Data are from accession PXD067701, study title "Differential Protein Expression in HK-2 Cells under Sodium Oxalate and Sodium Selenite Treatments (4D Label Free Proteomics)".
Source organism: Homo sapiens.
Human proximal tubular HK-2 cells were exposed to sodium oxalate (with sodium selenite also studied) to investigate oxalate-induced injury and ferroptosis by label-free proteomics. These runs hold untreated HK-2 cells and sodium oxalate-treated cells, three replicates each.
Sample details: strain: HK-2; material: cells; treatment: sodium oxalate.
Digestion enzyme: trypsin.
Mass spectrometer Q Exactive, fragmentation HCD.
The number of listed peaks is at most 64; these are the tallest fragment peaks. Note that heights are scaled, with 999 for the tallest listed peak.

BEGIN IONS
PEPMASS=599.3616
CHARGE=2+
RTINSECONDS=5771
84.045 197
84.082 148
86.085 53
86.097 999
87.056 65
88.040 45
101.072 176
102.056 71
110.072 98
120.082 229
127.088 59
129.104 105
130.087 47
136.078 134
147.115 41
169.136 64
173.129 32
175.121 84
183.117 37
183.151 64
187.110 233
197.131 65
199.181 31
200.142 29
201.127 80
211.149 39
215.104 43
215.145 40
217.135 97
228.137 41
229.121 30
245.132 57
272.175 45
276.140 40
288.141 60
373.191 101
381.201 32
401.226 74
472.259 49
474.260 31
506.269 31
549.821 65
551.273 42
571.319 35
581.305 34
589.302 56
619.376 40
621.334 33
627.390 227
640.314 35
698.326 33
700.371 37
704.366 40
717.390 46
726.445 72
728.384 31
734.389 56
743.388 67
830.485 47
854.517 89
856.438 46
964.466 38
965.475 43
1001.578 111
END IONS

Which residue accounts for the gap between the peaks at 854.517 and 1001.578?
Gap of 147.061 observed, consistent with residue mass 147.068 for phenylalanine (F).

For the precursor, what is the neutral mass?
The m/z less the proton mass (1.00728), all multiplied by 2, is 1196.709 Da.

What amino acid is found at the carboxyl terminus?
Arginine (R)

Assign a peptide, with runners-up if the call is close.
VPFQVPEILR
Match confidence: 0.99

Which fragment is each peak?
175.121 y1 +R, 627.390 y5, 726.445 y6 +V, 854.517 y7 +Q, 1001.578 y8 +F, 549.821 y9++ +P, 197.131 b2 +VP, 472.259 b4 +FQ, 571.319 b5 +V, 169.136 a2, 373.191 int(PFQ), 84.045 imm. E-H2O, 86.097 imm. L/I, 101.072 imm. Q, 102.056 imm. E, 120.082 imm. F

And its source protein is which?
ATP-dependent RNA helicase DHX30 (DHX30, Q7L2E3), residues 804 to 813.

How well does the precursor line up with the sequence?
Using the theoretical m/z of 599.3531, one obtains an error of +14.1 ppm.

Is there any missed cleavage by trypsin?
No missed cleavages.